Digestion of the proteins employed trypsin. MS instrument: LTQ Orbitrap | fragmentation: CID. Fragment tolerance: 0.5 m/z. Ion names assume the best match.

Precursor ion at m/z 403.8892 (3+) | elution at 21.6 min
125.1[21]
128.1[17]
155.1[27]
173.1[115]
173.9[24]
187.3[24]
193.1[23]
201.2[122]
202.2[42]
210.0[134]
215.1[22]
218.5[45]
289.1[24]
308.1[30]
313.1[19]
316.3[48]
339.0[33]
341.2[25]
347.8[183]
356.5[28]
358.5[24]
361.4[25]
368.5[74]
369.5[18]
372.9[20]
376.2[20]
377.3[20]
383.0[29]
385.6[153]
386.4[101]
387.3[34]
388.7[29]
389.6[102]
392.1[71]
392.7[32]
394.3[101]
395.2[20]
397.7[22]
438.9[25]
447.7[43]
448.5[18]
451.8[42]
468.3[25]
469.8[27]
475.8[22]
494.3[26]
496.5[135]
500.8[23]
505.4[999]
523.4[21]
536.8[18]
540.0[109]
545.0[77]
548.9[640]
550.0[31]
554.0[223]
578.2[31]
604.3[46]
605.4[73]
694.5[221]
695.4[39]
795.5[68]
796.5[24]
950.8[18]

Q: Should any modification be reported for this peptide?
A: Modifications to report: none.

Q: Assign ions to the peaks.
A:
- 468.3: y4
- 694.5: y6
- 347.8: y6++
- 795.5: y7
- 505.4: y9++
- 548.9: y10++
- 201.2: b2
- 316.3: b3
- 389.6: y7-H2O++
- 496.5: y9-H2O++
- 540.0: y10-H2O++
- 695.4: y6 13C
- 796.5: y7 13C

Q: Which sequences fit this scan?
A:
1. LSDVTPEHLAK	0.99

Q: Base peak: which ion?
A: m/z 505.4 is identified as y9++, representing the last 9 residues (DVTPEHLAK), charge 2+.

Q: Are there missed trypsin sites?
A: Zero.

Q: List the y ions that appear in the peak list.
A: y4, y6, y7, y9 and y10.